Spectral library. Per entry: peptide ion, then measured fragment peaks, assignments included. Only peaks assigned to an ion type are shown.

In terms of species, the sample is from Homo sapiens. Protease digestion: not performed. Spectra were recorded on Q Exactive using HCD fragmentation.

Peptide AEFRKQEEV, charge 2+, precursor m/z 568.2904
• 84.04 → 18 [Imm-E-18]
• 84.08 → 100 [Imm-K-17]
• 101.07 → 16 [Imm-Q]
• 101.11 → 10 [Imm-K]
• 102.06 → 33 [Imm-E]
• 118.09 → 26 [y1]
• 120.08 → 24 [Imm-F]
• 173.09 → 53 [a2]
• 201.09 → 52 [b2]
• 229.12 → 36 [y2-18]
• 380.71 → 10 [b6^2]
• 436.23 → 15 [b7-18^2]
• 445.23 → 25 [b7^2]
• 468.25 → 54 [y7^2]
• 500.75 → 14 [b8-18^2]
• 504.26 → 10 [b4]
• 509.75 → 66 [b8^2]
• 559.78 → 53 [prec-17^2]
• 632.35 → 22 [b5]
• 760.41 → 26 [b6]
• 889.45 → 26 [b7]
• 935.49 → 21 [y7]
Chance of being right: 98%

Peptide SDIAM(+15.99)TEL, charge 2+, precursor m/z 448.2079
• 74.06 → 5 [Imm-T]
• 84.04 → 8 [Imm-E-18]
• 86.10 → 100 [Imm-L/I]
• 102.06 → 21 [Imm-E]
• 132.10 → 64 [y1]
• 175.07 → 7 [a2]
• 203.07 → 11 [b2]
• 243.13 → 11 [y2-18]
• 316.15 → 5 [b3]
• 362.19 → 3 [y3]
• 387.19 → 4 [b4]
• 617.26 → 3 [b6-18]
Chance of being right: 98%